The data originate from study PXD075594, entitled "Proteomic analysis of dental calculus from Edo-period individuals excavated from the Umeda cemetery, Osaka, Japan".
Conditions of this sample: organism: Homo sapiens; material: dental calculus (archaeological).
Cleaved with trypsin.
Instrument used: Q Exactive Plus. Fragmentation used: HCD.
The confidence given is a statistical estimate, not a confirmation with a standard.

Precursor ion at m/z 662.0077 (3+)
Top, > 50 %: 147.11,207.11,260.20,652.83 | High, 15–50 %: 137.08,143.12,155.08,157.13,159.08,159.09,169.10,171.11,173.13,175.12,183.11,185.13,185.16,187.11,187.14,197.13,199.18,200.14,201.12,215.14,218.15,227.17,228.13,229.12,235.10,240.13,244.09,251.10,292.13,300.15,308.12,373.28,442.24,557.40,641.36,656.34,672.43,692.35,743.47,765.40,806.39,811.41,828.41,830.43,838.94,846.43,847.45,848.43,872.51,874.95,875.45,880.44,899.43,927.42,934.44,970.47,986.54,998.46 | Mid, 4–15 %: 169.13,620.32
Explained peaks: 147.11 [y_1]; 260.20 [y_2]; 373.28 [y_3]; 187.14 [y_3++]; 557.40 [y_5]; 672.43 [y_6]; 743.47 [y_7]; 872.51 [y_8]; 986.54 [y_9]; 765.40 [y_15++]; 838.94 [y_16++]; 308.12 [b_3]; 927.42 [b_9]; 998.46 [b_10]; 830.43 [y_16-NH3++]; 899.43 [a_9]; 970.47 [a_10]; 656.34 [parent-NH3+++]; 300.15 [int(ADL)]
Best match: SGYFSRSAAANEADLALIK
Assignment confidence: secure
Mods: none
Elemental formula: C87H138N24O29
Error: -2.5 ppm
Explained intensity: 34%
Bond coverage: 11 of 18
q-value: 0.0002
Precursor neutral mass: 1983.001 Da